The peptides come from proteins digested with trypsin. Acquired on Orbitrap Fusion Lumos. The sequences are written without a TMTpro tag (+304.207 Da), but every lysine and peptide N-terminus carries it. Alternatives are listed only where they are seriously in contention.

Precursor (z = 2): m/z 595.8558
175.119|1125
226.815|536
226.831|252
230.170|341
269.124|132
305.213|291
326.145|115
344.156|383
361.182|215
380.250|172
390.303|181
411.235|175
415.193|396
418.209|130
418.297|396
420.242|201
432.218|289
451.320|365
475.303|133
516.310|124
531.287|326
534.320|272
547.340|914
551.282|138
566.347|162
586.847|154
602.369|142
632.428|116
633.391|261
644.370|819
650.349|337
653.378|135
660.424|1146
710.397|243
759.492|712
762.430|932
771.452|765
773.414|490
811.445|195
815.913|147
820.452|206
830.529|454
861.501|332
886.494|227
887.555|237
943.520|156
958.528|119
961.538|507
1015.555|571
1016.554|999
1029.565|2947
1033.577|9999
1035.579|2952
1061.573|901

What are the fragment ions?
175.119,y1+ +R
361.182,y3+ +GE
432.218,y4+ +A
531.287,y5+ +V
644.370,y6+ +I
773.414,y7+ +E
418.297,b1+ +L
547.340,b2+ +E
660.424,b3+ +I
759.492,b4+ +V
830.529,b5+ +A
887.555,b6+ +G
344.156,y3-NH3+
415.193,y4-NH3+
390.303,a1+
632.428,a3+
586.847,precursor-H2O++
305.213,tag ion

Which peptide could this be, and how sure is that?
LEIVAGER
Estimated confidence: secure, 99%

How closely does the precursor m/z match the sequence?
The deviation from the calculated m/z of 595.8568 is -1.7 ppm.